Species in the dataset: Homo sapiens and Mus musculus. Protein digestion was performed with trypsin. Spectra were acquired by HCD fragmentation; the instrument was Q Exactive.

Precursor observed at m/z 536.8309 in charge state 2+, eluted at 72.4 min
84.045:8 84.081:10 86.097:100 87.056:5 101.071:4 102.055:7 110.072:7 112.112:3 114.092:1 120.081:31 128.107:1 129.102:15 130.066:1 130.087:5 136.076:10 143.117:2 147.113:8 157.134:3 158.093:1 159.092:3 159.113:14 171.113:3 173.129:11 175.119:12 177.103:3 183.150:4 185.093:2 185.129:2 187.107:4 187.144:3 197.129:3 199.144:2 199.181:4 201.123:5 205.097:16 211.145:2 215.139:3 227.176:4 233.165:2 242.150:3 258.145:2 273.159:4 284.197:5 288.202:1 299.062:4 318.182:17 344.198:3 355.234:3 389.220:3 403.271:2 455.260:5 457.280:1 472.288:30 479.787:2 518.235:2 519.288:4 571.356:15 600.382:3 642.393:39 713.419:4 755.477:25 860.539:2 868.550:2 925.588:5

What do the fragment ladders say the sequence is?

In neutral form, the 2+ precursor at m/z 536.8309 has a mass of 1071.647 Da.

Stepping through the y ions from the C-terminus, beginning from water plus a proton (19.018):
y1 175.119: +156.101 = R
y2 288.202: +113.083 = L/I
y4 472.288: +184.086 = a gap that could be P + S
y5 571.356: +99.068 = V
y6 642.393: +71.037 = A
y7 755.477: +113.084 = L/I
y9 925.588: +170.111 = a gap that could be A + V, or G + L/I
Difference between MH+ and the last y ion: 147.07 = F

b ladder, starting at 1.007 for a proton, read from the N-terminus:
b2 205.097: +204.090 = a gap that could be F + G
b3 318.182: +113.085 = L/I

b 205.097 plus y 925.588 differs from the neutral mass plus two protons by 57.02 = G

Combined: FGLLAV(184.086 Da)LR. These steps give only the mass of each gap. Read L as L or I.

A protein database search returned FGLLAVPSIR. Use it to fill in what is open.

PS accounts for the 184.086 gap (calc. 184.085).
Its calculated mass is 1071.644 Da, and the precursor gives 1071.647.

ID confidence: secure
Peak annotations: 86.097 = Imm-L/I, 120.081 = Imm-F, 143.117 = GL-CO internal, 157.134 = LA-CO internal, 158.093 = y(1)-NH3, 171.113 = GL internal, 173.129 = SI-CO internal, 175.119 = y(1), 177.103 = a(2), 185.093 = PS internal, 185.129 = LA internal, 197.129 = VP internal, 199.181 = LL-CO internal, 201.123 = SI internal, 205.097 = b(2), 227.176 = LL internal, 284.197 = GLL internal, 288.202 = y(2), 318.182 = b(3), 355.234 = GLLA internal, 455.260 = y(4)-NH3, 472.288 = y(4), 571.356 = y(5), 642.393 = y(6), 755.477 = y(7), 925.588 = y(9)